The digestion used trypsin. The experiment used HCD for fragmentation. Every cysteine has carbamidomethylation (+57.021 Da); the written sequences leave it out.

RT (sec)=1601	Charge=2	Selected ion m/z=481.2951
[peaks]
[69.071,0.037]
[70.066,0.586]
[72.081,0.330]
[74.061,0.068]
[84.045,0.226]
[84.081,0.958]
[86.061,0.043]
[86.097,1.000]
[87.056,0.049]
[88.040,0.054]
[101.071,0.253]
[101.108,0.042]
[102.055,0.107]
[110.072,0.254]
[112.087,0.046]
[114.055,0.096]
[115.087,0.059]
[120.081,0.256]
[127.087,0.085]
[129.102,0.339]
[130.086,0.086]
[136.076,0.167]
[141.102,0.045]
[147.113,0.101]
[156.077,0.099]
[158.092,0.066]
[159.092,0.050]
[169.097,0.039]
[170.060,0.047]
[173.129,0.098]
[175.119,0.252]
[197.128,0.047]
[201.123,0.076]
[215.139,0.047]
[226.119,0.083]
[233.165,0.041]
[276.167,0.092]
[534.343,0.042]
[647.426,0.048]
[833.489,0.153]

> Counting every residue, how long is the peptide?
The peptide is 8 residues long.

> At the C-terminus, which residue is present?
Arginine (R)

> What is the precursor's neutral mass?
By the relation M = (m/z − 1.00728) × 2, M is 960.576 Da.

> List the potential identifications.
KGELFLVR 99%

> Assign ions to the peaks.
m/z 86.097: imm L/I
m/z 84.081: imm K-17
m/z 72.081: imm V
m/z 120.081: imm F
m/z 175.119: y1
m/z 84.045: imm E-18
m/z 833.489: y7
m/z 102.055: imm E
m/z 158.092: y1-17
m/z 647.426: y5
m/z 112.087: imm R-17
m/z 534.343: y4
m/z 101.108: a1
m/z 169.097: b2-17

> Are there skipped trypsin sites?
Count: 1. Location: after K1.

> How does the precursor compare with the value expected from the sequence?
m/z (calc) = 481.2951; error = 0.0 ppm.